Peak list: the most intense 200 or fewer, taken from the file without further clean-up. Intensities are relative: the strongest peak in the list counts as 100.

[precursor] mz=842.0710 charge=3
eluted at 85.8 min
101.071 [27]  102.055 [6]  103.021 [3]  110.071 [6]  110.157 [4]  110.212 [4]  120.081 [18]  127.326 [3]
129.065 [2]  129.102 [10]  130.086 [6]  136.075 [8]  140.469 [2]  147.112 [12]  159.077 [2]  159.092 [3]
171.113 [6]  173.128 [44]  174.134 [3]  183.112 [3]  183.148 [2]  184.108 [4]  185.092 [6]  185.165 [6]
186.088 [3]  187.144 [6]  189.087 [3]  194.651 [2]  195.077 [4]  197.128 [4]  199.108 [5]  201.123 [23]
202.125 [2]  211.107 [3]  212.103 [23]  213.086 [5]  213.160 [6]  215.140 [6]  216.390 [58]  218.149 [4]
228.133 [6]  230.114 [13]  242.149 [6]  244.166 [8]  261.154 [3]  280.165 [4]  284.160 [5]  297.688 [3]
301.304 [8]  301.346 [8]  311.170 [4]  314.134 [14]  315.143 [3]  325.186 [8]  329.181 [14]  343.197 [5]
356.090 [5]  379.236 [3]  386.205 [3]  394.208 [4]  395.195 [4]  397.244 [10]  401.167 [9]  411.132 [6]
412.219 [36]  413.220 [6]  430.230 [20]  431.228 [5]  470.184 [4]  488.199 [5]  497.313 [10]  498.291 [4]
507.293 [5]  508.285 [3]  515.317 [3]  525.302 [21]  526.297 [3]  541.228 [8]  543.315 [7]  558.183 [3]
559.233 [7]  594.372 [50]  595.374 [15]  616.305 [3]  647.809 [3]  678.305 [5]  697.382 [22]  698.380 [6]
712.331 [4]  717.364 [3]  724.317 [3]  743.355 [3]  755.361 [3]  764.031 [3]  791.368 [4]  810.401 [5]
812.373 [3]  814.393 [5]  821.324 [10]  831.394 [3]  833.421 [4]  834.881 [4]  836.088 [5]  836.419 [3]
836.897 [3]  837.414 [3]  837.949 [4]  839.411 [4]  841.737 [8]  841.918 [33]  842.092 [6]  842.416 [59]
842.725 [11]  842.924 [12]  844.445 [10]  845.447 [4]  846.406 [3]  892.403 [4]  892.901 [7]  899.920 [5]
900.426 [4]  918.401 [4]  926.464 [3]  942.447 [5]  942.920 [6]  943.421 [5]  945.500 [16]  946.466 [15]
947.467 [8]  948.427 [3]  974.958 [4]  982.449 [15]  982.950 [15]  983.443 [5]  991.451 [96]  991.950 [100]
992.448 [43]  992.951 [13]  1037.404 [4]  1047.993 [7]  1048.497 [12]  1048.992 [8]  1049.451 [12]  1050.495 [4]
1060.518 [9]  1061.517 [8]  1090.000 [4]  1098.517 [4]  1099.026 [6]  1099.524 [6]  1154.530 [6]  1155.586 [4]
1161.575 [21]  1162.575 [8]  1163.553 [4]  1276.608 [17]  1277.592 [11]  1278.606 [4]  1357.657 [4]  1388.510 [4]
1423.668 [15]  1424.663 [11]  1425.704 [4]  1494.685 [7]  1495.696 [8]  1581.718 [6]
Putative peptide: SLQTLPTDSSAFDTDTFCPPRPK
Estimated confidence: very strong, 99%
Other candidates: none close
Mods: none
Mass error: -1.6 ppm
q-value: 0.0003
Measured neutral mass: 2523.191 Da
Identified fragments: 991.950 = y18^2 iso1, 991.451 = y18^2, 594.372 = y5, 173.128 = a2, 992.448 = y18^2 iso2, 412.219 = b4-H2O, 101.071 = imm. Q, 212.103 = int. QT-H2O, 201.123 = b2, 697.382 = y6, 525.302 = b5-H2O, 1161.575 = y10, 430.230 = b4, 120.081 = imm. F, 1276.608 = y11, 945.500 = y8, 982.449 = y18-H2O^2, 982.950 = y18-H2O^2 iso1, 1423.668 = y12, 595.374 = y5 iso1, 314.134 = int. PTD, 329.181 = b3, 992.951 = y18^2 iso3, 230.114 = int. QT, 1048.497 = y19^2 iso1, 147.112 = y1, 1424.663 = y12 iso1, 497.313 = y4, 844.445 = y7, 129.102 = y1-H2O, 401.167 = int. PTDS, 1060.518 = y9, 1048.992 = y19^2 iso2, 1495.696 = y13 iso1, 325.186 = int. LQT-H2O, 244.166 = y2, 1162.575 = y10 iso1, 1061.517 = y9 iso1, 543.315 = b5, 1494.685 = y13, 892.901 = y16^2 iso1, 1047.993 = y19^2, 559.233 = int. PTDSSA, 171.113 = int. PT-CO, 413.220 = b4-H2O iso1, 1581.718 = y14, 215.140 = int. TL, 242.149 = int. LQ, 187.144 = int. TL-CO, 1099.524 = y20^2 iso2, 942.920 = y17^2, 130.086 = y1-NH3, 1099.026 = y20^2 iso1, 698.380 = y6 iso1, 983.443 = y18-H2O^2 iso2, 199.108 = int. PT, 943.421 = y17^2 iso1, 343.197 = int. LQT, 488.199 = int. PTDSS, 197.128 = int. TL-H2O, 834.881 = y15^2, 791.368 = y14^2, 892.403 = y16^2, 1098.517 = y20^2, 311.170 = b3-H2O, 845.447 = y7 iso1, 1090.000 = y20-NH3^2, 712.331 = y12^2, 839.411 = b8-NH3, 515.317 = a5, 526.297 = b5-NH3, 297.688 = y5^2, 183.112 = b2-H2O, 174.134 = a2 iso1, 159.077 = int. SA, 202.125 = b2 iso1

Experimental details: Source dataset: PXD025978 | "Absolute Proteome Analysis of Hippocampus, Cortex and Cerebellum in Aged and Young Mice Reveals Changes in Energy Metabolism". Sample from Mus musculus. Digestion of the proteins employed trypsin. Spectra were acquired by HCD fragmentation; the instrument was Q Exactive HF.